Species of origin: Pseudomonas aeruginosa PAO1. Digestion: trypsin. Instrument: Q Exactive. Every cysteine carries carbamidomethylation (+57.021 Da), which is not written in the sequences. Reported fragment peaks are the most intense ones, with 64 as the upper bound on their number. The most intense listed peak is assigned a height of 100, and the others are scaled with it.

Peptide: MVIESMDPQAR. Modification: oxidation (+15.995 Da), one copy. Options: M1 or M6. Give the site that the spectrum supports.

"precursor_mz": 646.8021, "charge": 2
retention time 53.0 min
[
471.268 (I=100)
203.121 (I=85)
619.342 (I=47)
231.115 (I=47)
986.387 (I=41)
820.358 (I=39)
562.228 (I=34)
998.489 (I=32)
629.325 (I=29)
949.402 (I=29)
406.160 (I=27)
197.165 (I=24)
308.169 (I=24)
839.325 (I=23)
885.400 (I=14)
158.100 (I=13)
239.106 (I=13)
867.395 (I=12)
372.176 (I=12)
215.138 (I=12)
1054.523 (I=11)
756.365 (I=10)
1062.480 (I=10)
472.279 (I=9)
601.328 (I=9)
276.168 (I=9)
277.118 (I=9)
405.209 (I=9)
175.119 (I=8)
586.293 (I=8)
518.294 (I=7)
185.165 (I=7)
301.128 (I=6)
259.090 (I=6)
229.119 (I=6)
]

The evidence from b2 at 231.115, y7 at 820.358 and y8 at 949.402 fits M6 and not M1. It sits on M6: MVIESM(+15.99)DPQAR.

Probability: 0.99
Peak identities:
| m/z | ion |
|---|---|
| 175.119 | y1 |
| 471.268 | y4 |
| 586.293 | y5 |
| 820.358 | y7 |
| 949.402 | y8 |
| 1062.480 | y9 |
| 231.115 | b2 |
| 756.365 | y7-CH4SO |
| 885.400 | y8-CH4SO |
| 998.489 | y9-CH4SO |
| 203.121 | a2 |